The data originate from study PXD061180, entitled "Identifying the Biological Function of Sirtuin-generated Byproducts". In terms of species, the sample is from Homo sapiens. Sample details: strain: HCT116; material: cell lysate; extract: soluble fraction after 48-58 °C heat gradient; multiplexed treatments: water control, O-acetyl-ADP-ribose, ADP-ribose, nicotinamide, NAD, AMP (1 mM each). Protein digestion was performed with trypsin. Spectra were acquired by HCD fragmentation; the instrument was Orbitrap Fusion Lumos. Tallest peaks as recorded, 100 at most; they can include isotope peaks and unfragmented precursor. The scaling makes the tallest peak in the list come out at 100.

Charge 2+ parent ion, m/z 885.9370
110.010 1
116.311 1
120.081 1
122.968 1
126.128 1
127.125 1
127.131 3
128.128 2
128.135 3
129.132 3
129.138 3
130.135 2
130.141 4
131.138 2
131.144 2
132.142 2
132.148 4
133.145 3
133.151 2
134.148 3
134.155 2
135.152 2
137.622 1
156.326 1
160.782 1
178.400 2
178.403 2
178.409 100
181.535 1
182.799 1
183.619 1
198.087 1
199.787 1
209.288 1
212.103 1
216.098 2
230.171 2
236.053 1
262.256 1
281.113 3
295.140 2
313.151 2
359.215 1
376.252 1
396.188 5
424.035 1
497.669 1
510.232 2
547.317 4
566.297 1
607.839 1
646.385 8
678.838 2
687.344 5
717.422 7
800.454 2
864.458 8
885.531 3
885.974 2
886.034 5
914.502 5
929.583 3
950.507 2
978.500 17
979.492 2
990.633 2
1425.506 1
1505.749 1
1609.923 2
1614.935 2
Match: (+304.21)-NQVAM(+15.99)NPTNTVFD
Estimated confidence: 99%
Theoretical neutral mass: 1769.8579 Da
Bond coverage: 6 of 12
Source protein: Heat shock cognate 71 kDa protein (HSPA8, P11142)
Protein's organism: Homo sapiens
Precursor neutral mass: 1769.859 Da
Specificity: one end was not made by the enzyme
Order taken from the database: N1-Q2, P7-V11, F12-D13
Fragment ions:
  120.081 F immonium
  126.128 reporter
  127.125 reporter
  127.131 reporter
  128.128 reporter
  128.135 reporter
  129.132 reporter
  129.138 reporter
  130.135 reporter
  130.141 reporter
  131.138 reporter
  131.144 reporter
  132.142 reporter
  132.148 reporter
  133.145 reporter
  133.151 reporter
  134.148 reporter
  134.155 reporter
  135.152 reporter
  281.113 y2
  295.140 internal NPT-H2O
  313.151 internal NPT
  547.317 b2
  646.385 b3
  717.422 b4
  800.454 b5-CH4SO
  864.458 b5
  914.502 b6-CH4SO
  950.507 a6
  978.500 b6